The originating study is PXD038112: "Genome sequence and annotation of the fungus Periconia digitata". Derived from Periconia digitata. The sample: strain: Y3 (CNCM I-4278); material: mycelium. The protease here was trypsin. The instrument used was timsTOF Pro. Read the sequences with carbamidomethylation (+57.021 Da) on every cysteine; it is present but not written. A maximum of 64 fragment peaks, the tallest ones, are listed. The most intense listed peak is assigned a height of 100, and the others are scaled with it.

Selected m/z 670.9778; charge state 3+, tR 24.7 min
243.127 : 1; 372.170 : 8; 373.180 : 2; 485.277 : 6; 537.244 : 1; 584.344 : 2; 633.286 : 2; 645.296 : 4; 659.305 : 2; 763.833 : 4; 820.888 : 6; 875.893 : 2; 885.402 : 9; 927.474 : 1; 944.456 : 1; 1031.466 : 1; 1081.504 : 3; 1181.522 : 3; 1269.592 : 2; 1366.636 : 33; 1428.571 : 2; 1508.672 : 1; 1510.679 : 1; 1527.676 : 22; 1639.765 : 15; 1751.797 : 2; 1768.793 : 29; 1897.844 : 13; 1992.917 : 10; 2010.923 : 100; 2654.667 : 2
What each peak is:
ion	m/z
y4	485.277
y5 +V	584.344
y8 +NMD	944.456
y9 +H	1081.504
y11 +ST	1269.592
y12 +P	1366.636
y14 +LC	1639.765
y15 +E	1768.793
y16 +E	1897.844
y16^3	633.286
b3 +LEE	372.170
b5 +LC	645.296
b10	1181.522
b13^2 +MDV	763.833
y15-NH3	1751.797
y15-H2O^2	875.893
b13-H2O	1508.672
p	2010.923
Potential peptides: {"LEELCPSTHNMDVPNVR": "very high, 99%"}
Mods: only the fixed ones | Formula: C83H135N25O29S2 | Theoretical neutral mass: 2009.9299 Da | Mass error: -9.1 ppm | Intensity explained: 79% | Bonds covered: 10 of 16 | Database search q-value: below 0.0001